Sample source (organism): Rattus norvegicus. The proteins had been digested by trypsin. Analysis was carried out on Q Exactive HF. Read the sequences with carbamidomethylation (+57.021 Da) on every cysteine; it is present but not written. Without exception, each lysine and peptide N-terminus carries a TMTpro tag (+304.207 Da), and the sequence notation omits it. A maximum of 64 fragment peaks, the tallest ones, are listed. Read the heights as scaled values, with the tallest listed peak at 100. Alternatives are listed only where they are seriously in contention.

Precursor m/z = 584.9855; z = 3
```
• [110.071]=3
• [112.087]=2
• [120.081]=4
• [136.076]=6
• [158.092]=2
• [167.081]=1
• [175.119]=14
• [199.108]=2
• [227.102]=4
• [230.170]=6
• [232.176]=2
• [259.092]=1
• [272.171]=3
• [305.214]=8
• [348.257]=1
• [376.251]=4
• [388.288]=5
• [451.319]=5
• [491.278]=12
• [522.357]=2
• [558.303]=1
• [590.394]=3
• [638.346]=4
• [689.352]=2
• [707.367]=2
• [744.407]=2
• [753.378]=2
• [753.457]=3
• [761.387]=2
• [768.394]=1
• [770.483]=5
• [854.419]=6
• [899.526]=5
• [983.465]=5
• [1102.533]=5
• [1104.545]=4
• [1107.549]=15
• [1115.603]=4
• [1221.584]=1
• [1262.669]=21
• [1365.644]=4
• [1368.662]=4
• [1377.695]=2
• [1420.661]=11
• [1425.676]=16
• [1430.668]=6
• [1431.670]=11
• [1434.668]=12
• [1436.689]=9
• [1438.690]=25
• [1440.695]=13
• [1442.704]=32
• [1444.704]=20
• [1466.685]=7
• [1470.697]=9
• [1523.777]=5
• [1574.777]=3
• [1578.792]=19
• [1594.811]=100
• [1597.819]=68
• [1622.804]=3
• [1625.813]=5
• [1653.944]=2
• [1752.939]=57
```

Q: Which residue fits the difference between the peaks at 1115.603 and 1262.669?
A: Gap of 147.066 observed, consistent with residue mass 147.068 for phenylalanine (F).

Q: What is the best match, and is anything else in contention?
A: ADFSEEYKR
Est. probability: 99%

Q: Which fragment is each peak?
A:
ion	m/z
immonium R-NH3	112.087
immonium F	120.081
immonium Y	136.076
y1-NH3	158.092
y1	175.119
intact tag	305.214
a1	348.257
b1	376.251
b2	491.278
y6^2+	558.303
y2-NH3	590.394
b3	638.346
y8^2+	689.352
b4-H2O	707.367
y3-NH3	753.457
y3	770.483
b5	854.419
y4	899.526
b6	983.465
y6	1115.603
y7	1262.669
y8	1377.695
precursor	1752.939

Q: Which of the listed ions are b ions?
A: b1, b2, b3, b5 and b6.

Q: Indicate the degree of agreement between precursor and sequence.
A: theoretical_mz=584.9853; error=+0.4 ppm.

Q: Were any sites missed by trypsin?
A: Number missed: 1, directly after K8.